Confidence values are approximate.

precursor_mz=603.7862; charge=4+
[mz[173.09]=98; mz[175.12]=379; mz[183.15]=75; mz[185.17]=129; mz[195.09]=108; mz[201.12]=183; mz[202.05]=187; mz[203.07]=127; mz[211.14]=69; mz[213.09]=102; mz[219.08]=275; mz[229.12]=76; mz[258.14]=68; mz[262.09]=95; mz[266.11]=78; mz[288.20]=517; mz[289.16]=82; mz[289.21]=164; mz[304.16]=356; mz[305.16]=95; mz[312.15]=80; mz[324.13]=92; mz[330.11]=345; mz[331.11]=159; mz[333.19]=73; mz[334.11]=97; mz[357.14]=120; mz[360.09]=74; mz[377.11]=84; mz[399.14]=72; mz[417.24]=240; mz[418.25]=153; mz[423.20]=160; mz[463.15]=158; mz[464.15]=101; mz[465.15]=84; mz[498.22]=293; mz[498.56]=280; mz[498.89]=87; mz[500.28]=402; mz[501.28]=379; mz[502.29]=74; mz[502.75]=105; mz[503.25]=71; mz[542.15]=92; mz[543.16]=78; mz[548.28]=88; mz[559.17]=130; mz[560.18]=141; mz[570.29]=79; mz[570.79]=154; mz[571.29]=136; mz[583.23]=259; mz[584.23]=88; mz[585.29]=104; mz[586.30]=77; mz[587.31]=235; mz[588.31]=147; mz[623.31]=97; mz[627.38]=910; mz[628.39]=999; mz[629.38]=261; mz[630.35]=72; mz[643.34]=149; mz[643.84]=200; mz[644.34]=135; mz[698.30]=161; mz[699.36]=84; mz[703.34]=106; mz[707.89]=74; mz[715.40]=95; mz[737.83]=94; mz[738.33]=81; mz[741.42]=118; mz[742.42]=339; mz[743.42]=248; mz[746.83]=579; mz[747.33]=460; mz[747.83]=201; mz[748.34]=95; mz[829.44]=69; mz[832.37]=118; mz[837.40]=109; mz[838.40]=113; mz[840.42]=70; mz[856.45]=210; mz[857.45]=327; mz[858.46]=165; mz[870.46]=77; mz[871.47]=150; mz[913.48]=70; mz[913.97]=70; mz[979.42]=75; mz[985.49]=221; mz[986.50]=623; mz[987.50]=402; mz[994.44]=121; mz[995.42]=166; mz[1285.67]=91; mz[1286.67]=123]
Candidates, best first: {"(+42.01)-EFT(+79.97)EAVEAKQVAQQEAERAR": 0.35, "EFT(+79.97)EAVEAK(+42.01)QVAQQEAERAR": 0.10, "ASWGGEKRGGAEGSPKPAVY(+79.97)ATR": 0.05, "something unlisted": 0.50}
Neutral mass: 2411.116 Da
Annotated peaks for the first candidate: b10++ at 628.39, b19+++ at 746.83, b3 at 500.28, y1 at 175.12, y11++ at 643.34, y11 at 1285.67, y10-H2O++ at 570.29, y2-NH3 at 229.12

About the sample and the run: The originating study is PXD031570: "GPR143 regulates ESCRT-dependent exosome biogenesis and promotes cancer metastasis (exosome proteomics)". Species sampled: Homo sapiens. Spectrometer: Q Exactive. MS2 resolution: low (0.5 m/z tolerance).